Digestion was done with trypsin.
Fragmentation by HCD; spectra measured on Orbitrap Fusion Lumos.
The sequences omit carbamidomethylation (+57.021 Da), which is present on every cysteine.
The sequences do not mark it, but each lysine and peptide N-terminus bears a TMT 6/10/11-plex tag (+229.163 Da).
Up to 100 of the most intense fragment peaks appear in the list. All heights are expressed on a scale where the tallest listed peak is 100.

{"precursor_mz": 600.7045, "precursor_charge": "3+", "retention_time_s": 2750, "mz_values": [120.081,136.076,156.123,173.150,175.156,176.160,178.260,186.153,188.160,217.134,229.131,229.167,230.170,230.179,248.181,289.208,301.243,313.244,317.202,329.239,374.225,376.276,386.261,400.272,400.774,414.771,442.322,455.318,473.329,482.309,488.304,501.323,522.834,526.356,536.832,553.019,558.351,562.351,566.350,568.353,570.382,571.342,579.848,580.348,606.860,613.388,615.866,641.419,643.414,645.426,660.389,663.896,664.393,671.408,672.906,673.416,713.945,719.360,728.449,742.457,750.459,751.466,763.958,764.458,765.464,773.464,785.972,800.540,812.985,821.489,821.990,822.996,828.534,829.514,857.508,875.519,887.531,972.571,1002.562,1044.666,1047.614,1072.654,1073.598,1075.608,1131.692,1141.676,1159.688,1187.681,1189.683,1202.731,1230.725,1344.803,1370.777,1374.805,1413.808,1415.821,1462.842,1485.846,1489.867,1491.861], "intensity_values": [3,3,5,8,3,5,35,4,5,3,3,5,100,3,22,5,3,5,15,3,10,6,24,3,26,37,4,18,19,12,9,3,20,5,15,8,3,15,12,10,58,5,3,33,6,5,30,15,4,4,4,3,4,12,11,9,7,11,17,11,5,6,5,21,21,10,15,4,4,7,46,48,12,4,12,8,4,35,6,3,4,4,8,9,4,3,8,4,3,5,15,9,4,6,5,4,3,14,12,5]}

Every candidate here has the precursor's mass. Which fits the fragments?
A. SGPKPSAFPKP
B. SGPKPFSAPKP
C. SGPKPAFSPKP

B, SGPKPFSAPKP. The counts of b and y ions that match are 13 for A, 19 for B and 13 for C.

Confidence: very high, 99%
Peak identities: immonium F at 120.081; intact tag at 230.170; a1 at 289.208; b1 at 317.202; b2 at 374.225; b4²⁺ at 414.771; y2-H2O at 455.318; y2 at 473.329; internal-APK at 526.356; b6²⁺ at 536.832; y3 at 570.382; b7-H2O²⁺ at 571.342; b7²⁺ at 580.348; b8-H2O²⁺ at 606.860; internal-SAPK at 613.388; b8²⁺ at 615.866; y4 at 641.419; b9²⁺ at 664.393; y9²⁺ at 713.945; y5 at 728.449; y10²⁺ at 742.457; a4 at 800.540; b4 at 828.534; y6-H2O at 857.508; y6 at 875.519; y7 at 972.571; a6 at 1044.666; b6 at 1072.654; a7 at 1131.692; b7-H2O at 1141.676; b7 at 1159.688; a8 at 1202.731; b8 at 1230.725